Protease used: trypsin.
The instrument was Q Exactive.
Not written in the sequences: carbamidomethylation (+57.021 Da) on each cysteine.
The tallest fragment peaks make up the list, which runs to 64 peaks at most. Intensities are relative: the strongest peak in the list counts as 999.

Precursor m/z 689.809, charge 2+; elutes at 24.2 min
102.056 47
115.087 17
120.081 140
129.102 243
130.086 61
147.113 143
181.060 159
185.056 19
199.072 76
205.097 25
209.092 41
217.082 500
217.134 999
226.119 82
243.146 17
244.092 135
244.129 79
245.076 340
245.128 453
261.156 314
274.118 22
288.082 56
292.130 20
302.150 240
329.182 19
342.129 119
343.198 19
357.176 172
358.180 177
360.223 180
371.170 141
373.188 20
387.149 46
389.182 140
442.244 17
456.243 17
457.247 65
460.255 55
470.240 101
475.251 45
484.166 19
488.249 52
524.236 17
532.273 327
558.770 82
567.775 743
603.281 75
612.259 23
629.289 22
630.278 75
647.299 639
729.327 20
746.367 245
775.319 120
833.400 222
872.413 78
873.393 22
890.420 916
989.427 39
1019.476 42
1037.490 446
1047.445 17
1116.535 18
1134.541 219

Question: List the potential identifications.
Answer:
1. DEPFGSVDGDVNK	0.99

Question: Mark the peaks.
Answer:
102.056  immonium E
120.081  immonium F
129.102  y1-H2O
130.086  y1-NH3
147.113  y1
205.097  internal FG
217.082  a2
217.134  internal PF-CO
243.146  y2-H2O
244.129  y2-NH3
245.076  b2
245.128  internal PF
261.156  y2
274.118  internal FGS-H2O
288.082  internal DGD
292.130  internal FGS
302.150  internal PFG
342.129  b3
343.198  y3-NH3
360.223  y3
387.149  internal VDGD
389.182  internal PFGS
475.251  y4
488.249  internal PFGSV
532.273  y5
558.770  y11-H2O^2
567.775  y11^2
603.281  internal PFGSVD
629.289  y6-H2O
630.278  y6-NH3
647.299  y6
746.367  y7
833.400  y8
872.413  y9-H2O
873.393  y9-NH3
890.420  y9
1019.476  y10-H2O
1037.490  y10
1116.535  y11-H2O
1134.541  y11

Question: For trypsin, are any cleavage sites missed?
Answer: Count: 0.

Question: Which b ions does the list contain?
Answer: b2 and b3.

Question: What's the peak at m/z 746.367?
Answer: That's y7 at m/z 746.367, in other words the last 7 residues (VDGDVNK), charge 1+.

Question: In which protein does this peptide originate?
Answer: TonB-dependent transporter Oar (oar, P38370), residues 1027 to 1039 (not unique: other genes encoding it, 2).